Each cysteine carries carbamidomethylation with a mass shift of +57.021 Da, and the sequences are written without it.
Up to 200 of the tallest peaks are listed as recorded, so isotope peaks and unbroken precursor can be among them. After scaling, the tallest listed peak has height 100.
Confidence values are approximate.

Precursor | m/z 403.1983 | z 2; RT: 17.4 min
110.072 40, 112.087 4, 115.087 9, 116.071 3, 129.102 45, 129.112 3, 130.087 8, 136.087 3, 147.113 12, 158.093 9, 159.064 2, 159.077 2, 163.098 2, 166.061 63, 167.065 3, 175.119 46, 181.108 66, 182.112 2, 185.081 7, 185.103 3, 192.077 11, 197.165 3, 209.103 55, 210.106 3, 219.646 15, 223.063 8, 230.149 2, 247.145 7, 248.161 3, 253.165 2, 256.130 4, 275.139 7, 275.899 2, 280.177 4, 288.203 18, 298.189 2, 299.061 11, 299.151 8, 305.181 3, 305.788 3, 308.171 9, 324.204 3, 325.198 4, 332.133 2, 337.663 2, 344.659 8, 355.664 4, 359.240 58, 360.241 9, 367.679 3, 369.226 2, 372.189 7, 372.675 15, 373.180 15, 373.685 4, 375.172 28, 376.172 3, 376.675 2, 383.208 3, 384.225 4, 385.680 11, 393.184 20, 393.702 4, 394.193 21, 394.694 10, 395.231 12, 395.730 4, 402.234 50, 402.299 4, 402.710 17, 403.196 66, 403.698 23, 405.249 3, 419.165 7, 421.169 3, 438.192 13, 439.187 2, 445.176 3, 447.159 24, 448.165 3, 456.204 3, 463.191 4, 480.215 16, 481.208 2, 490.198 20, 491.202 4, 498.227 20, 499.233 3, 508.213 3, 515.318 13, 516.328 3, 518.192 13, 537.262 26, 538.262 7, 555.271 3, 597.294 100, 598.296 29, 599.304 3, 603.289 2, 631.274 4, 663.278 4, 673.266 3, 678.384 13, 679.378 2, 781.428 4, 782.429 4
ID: AHVDALR with an aluminium ion in place of three protons (+23.958 Da) (unlocalised) - fairly confident
Observed mass: 804.382 Da
Assigned peaks: 110.072 (immonium H); 112.087 (immonium R-NH3); 129.112 (immonium R); 158.093 (y1-NH3); 175.119 (y1); 181.108 (a2); 182.112 (a2 13C); 209.103 (b2); 210.106 (b2 13C); 280.177 (a3); 288.203 (y2); 299.151 (y5^2+); 308.171 (b3); 359.240 (y3); 360.241 (y3 13C); 367.679 (y6^2+); 394.193 (prec-H2O^2+); 394.694 (prec-H2O^2+ 13C); 403.196 (prec^2+); 403.698 (prec^2+ 13C); 447.159 (b4); 448.165 (b4 13C); 480.215 (y4-H2O); 490.198 (a5); 491.202 (a5 13C); 498.227 (y4); 499.233 (y4 13C); 518.192 (b5); 597.294 (y5); 598.296 (y5 13C); 599.304 (y5 13C2); 631.274 (b6)

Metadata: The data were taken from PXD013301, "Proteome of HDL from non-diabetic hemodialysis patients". The sample under study is from Homo sapiens. The study characterises the protein composition of HDL particles isolated from plasma of non-diabetic hemodialysis patients and compares it with HDL from healthy potential kidney donors. Label-free quantification identifies HDL proteins that are more or less abundant in hemodialysis patients. Enzymatic digestion was performed using trypsin. Which instrument? Q Exactive.